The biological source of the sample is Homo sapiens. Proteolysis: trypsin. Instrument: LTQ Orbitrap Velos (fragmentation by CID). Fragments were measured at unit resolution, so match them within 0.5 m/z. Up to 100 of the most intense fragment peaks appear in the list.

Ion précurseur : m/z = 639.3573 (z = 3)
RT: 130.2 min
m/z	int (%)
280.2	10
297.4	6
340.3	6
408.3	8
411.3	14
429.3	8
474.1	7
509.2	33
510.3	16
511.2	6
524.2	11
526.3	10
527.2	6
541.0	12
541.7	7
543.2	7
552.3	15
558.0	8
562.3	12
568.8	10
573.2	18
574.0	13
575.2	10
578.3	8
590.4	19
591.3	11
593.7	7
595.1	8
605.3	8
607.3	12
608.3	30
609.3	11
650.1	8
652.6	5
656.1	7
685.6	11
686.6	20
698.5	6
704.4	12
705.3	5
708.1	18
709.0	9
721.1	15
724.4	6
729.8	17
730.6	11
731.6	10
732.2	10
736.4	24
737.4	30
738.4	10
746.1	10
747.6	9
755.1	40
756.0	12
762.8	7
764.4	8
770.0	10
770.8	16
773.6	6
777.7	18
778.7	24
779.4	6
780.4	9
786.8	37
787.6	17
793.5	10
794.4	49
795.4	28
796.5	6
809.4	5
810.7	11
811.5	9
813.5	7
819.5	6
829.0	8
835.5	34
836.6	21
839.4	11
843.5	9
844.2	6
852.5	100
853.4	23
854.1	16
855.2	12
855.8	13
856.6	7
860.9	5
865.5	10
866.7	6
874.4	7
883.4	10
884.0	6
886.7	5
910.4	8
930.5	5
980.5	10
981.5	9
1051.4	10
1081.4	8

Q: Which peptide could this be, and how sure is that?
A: VLPLEALVTDAGEVTEAGK(+4.03), near certain, 99%

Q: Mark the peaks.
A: y(4) = 408.3, y(5) = 509.2, b(10)^2 = 526.3, b(5) = 552.3, b(12)^2 or y(6)-18 = 590.4, b(6)-18 = 605.3, y(6) = 608.3, y(6) iso1 = 609.3, b(14)^2 = 704.4, b(7) = 736.4, y(7) = 737.4, y(7) iso1 = 738.4, y(15)^2 = 747.6, b(15)^2 = 755.1, y(8) = 794.4, y(8) iso1 = 795.4, b(16)^2 = 819.5, b(8) = 835.5, b(8) iso1 = 836.6, y(17)^2 = 852.5, y(9) = 865.5, b(18)-18^2 = 874.4, b(18)^2 = 883.4, y(10) = 980.5, y(11) = 1081.4

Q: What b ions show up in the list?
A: b5, b7, b8, b10, b14, b15, b16 and b18.

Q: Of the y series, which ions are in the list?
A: y4, y5, y6, y7, y8, y9, y10, y11, y15 and y17.